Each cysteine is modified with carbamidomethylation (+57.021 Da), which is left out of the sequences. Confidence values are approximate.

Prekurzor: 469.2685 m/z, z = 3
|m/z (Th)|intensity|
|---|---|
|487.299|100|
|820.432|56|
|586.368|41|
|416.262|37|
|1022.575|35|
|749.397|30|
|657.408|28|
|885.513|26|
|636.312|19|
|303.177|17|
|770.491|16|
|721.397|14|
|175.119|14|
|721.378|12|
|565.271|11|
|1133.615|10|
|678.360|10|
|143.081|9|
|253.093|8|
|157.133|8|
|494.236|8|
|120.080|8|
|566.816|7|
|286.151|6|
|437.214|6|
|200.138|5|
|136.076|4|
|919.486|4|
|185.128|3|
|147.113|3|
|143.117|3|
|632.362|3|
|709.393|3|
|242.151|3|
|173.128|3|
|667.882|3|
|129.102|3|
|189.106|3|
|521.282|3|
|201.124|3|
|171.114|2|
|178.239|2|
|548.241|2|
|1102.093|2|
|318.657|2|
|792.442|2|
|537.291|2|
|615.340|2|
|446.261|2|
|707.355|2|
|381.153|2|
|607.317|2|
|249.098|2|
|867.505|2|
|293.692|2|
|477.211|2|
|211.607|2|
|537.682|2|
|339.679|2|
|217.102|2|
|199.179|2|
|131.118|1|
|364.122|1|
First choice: AALQHDLAVALQR [secure]
Modified residues: none | Calculated monoisotopic mass: 1404.7837 Da | Error: -0.1 ppm | Intensity explained: 83% | Cleavages seen: 11 of 12 | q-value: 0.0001 | Protein match: F-actin-capping protein subunit beta (LOC113499105, A0A7E5W3Q6) | Location: 256-268 | Organism: Trichoplusia ni | Residues the ladder does not order: L3-Q4
Fragment matches: b2 143.081; int. AV-28 143.117; int. AL-28 157.133; int. AV 171.114; y1 175.119; int. AL 185.128; int. LQ 242.151; int. HD 253.093; y2-17 286.151; y5^2 293.692; y2 303.177; b6^2 318.657; int. QHD 381.153; y3 416.262; int. HDLA 437.214; y4 487.299; int. LQHD 494.236; b5 521.282; y10-18^2 566.816; y5 586.368; y11^2 632.362; b6 636.312; y6 657.408; y12^2 667.882; a7 721.397; b7 749.397; y7 770.491; a8 792.442; b8 820.432; y8-18 867.505; y8 885.513; y9 1022.575; y10-17 1133.615

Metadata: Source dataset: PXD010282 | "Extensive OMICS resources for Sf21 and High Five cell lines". Species in the dataset: Spodoptera frugiperda and Trichoplusia ni. Conditions of this sample: strain: High Five; material: cells; extract: tryptic peptides, high pH reversed-phase prefractionated; method: MaxQuant Andromeda peak list, HCD FTMS. The peptides come from proteins digested with trypsin. Note that fragments of known charge are reported as if singly charged.